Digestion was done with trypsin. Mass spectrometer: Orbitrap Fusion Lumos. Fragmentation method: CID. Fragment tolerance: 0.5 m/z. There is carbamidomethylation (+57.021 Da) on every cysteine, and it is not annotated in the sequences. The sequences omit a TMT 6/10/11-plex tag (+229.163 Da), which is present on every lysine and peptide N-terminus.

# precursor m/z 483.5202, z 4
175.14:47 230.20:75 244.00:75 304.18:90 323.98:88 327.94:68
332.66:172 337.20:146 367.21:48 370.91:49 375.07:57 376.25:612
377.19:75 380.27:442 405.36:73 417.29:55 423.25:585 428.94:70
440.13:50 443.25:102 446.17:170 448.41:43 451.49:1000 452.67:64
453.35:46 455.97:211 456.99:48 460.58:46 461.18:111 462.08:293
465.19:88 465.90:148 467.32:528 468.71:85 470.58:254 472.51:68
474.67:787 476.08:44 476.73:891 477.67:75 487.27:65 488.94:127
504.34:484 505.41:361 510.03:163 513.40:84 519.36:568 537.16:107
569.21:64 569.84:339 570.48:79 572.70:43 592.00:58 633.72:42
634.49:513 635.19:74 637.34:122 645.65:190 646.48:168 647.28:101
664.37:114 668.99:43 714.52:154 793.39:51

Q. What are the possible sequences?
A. HGEKVEECQK (0.99)

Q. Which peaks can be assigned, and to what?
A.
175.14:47[?] 230.20:75[?] 244.00:75[?] 304.18:90[?] 323.98:88[?] 327.94:68[?]
332.66:172[y3++] 337.20:146[?] 367.21:48[b1] 370.91:49[?] 375.07:57[?] 376.25:612[y1]
377.19:75[y1 M+1] 380.27:442[b6+++] 405.36:73[?] 417.29:55[?] 423.25:585[b7+++] 428.94:70[?]
440.13:50[?] 443.25:102[?] 446.17:170[?] 448.41:43[?] 451.49:1000[?] 452.67:64[?]
453.35:46[?] 455.97:211[b4++] 456.99:48[?] 460.58:46[?] 461.18:111[?] 462.08:293[y5++]
465.19:88[?] 465.90:148[?] 467.32:528[?] 468.71:85[?] 470.58:254[?] 472.51:68[?]
474.67:787[?] 476.08:44[?] 476.73:891[b8+++] 477.67:75[?] 487.27:65[y2-NH3] 488.94:127[?]
504.34:484[y2] 505.41:361[?] 510.03:163[?] 513.40:84[?] 519.36:568[b9+++] 537.16:107[?]
569.21:64[?] 569.84:339[b6++] 570.48:79[?] 572.70:43[?] 592.00:58[?] 633.72:42[?]
634.49:513[b7++] 635.19:74[?] 637.34:122[?] 645.65:190[?] 646.48:168[?] 647.28:101[?]
664.37:114[y3] 668.99:43[?] 714.52:154[b8++] 793.39:51[y4]